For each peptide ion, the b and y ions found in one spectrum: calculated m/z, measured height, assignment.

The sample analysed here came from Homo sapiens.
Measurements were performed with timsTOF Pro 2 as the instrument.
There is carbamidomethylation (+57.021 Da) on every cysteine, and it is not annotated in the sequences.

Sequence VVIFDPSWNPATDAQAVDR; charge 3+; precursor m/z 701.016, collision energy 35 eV
312.228 42 b3
459.297 22 b4
460.251 47 y4
522.259 60 y10 2+
574.324 49 b5
579.281 100 y11 2+
588.310 49 y5
659.347 23 y6
758.408 35 b7
764.363 81 y14 2+
774.374 19 y7
875.422 95 y8
895.411 61 y16 2+
944.488 35 b8
1043.512 55 y10
1058.531 4 b9
1157.555 26 y11

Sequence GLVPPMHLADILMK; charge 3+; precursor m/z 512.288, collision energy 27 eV
391.237 32 y3
402.238 100 y7 2+
584.815 77 y10 2+
619.348 54 y5
633.341 86 y11 2+
682.875 65 y12 2+
690.385 70 y6
1071.569 39 y9

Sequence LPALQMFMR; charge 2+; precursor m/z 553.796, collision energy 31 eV
282.181 74 b3
395.265 47 b4
453.228 46 y3
584.268 76 y4
654.364 40 b6
712.327 100 y5
825.411 87 y6
896.448 52 y7
993.501 54 y8

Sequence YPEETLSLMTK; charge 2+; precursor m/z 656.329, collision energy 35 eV
248.160 58 y2
261.123 59 b2
379.201 44 y3
390.166 100 b3
492.285 80 y4
519.209 81 b4
579.317 52 y5
620.256 28 b5
692.401 38 y6
733.340 36 b6
793.449 83 y7
820.372 36 b7
922.491 26 y8
933.456 35 b8
1051.534 51 y9
1064.497 23 b9
1148.587 35 y10

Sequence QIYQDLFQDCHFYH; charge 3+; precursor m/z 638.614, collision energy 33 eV
242.150 52 b2
319.140 61 y2
405.213 33 b3
439.666 47 y6 2+
503.695 17 y7 2+
577.230 44 y8 2+
603.267 37 y4
633.772 38 y9 2+
648.299 40 b5
691.285 61 y10 2+
755.314 100 y11 2+
761.383 42 b6
763.298 30 y5
836.846 42 y12 2+
878.325 34 y6
1006.384 43 y7
1153.452 17 y8
1266.536 34 y9

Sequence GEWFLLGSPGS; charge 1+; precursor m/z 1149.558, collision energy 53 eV
260.124 52 y3
347.156 87 y4
373.151 67 b3
517.262 37 y6
520.219 64 b4
630.346 51 y7
633.303 19 b5
746.387 22 b6
803.409 51 b7
890.441 100 b8
987.493 43 b9
1044.515 33 b10

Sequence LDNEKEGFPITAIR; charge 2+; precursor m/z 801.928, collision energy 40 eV
343.161 37 b3
460.288 39 y4
472.204 94 b4
573.372 33 y5
600.299 42 b5
670.425 87 y6
729.341 54 b6
786.363 40 b7
817.493 46 y7
874.515 35 y8
933.431 100 b8
1003.557 22 y9
1131.652 28 y10

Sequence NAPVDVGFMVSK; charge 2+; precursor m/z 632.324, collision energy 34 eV
333.213 66 y3
611.322 94 y5
653.325 88 b7
668.344 100 y6
882.439 83 y8
981.507 90 y9
1078.560 79 y10

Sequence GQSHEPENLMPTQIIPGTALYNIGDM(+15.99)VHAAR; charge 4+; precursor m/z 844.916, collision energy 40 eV
454.252 46 y4
496.725 100 b9 2+
539.221 41 b5
700.356 75 y6
725.325 72 b13 2+
765.316 38 b7
781.867 62 b14 2+
802.896 77 y15 2+
851.422 50 y16 2+
872.404 27 y8
879.359 49 b8
985.488 28 y9
992.443 39 b9
1123.484 30 b10

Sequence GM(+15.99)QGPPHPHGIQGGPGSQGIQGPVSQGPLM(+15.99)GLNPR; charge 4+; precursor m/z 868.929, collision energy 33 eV
272.172 40 y2
386.215 60 y3
457.250 67 y8 2+
485.761 71 y9 2+
499.299 29 y4
549.790 44 y10 2+
556.320 39 y5
593.306 53 y11 2+
691.366 77 y13 2+
703.356 43 y6
719.877 69 y14 2+
816.440 17 y7
868.900 19 b18 2+
897.410 100 b19 2+
913.492 31 y8
953.953 32 b20 2+
970.514 49 y9
1017.982 54 b21 2+
1046.493 96 b22 2+
1098.572 51 y10
1144.553 31 b24 2+
1185.604 47 y11
1188.069 49 b25 2+
1252.098 47 b26 2+
1280.609 37 b27 2+
1438.747 46 y14

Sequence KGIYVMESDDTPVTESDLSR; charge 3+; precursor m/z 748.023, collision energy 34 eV
262.151 28 y2
299.208 23 b3
375.235 9 y3
411.215 28 b7 2+
462.271 20 b4
490.262 22 y4
502.256 100 y9 2+
552.780 43 y10 2+
561.340 13 b5
569.758 27 b10 2+
577.294 20 y5
620.282 40 b11 2+
668.808 21 b12 2+
692.380 14 b6
706.337 24 y6
711.323 16 y13 2+
718.342 22 b13 2+
768.866 24 b14 2+
807.384 77 y7
821.423 31 b7
833.387 14 b15 2+
841.365 19 y15 2+
906.453 20 y8
908.455 15 b8
1003.505 52 y9
1023.482 24 b9
1138.509 15 b10
1239.556 17 b11
1334.607 17 y12

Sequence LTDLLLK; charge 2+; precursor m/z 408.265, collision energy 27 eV
215.139 39 b2
330.166 44 b3
373.281 35 y3
443.250 35 b4
702.440 100 y6

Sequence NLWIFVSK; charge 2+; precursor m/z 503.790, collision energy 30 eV
234.145 68 y2
333.213 46 y3
414.214 48 b3
480.282 100 y4
593.366 44 y5
779.445 31 y6